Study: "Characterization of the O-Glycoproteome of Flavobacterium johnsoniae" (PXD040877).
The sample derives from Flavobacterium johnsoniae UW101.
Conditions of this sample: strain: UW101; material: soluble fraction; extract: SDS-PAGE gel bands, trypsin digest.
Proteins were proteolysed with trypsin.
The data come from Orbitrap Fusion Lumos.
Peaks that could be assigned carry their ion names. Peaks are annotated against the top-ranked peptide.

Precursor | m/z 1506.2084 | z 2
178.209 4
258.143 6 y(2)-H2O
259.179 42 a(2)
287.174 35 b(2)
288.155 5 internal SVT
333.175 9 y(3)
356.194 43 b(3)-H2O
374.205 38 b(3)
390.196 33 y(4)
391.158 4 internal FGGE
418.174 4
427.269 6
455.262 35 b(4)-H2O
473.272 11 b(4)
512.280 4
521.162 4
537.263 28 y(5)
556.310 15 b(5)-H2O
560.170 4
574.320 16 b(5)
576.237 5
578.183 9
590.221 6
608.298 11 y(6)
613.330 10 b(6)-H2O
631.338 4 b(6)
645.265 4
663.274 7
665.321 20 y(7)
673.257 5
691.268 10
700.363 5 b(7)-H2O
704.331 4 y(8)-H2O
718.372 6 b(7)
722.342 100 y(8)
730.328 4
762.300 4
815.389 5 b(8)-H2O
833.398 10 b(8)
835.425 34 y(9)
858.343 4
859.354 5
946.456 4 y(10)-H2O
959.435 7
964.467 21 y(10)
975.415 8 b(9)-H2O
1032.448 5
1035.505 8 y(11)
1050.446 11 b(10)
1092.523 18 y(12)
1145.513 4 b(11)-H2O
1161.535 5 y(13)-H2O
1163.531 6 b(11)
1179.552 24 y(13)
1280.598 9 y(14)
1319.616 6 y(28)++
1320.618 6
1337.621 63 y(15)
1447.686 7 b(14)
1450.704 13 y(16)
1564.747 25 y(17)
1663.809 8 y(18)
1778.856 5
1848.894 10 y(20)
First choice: [+26.0157]-FLSVTGSDC[+57.0215]GIANVNIGTSGAEIGGAFGGEK
Probability correct: 0.85
Share of listed intensity explained: 87%; Protein: aldehyde dehydrogenase (NAD(+)) (Fjoh_1225, A5FKL2); Location: 447-477; Taxon: Flavobacterium johnsoniae; Neutral mass: 3010.402 Da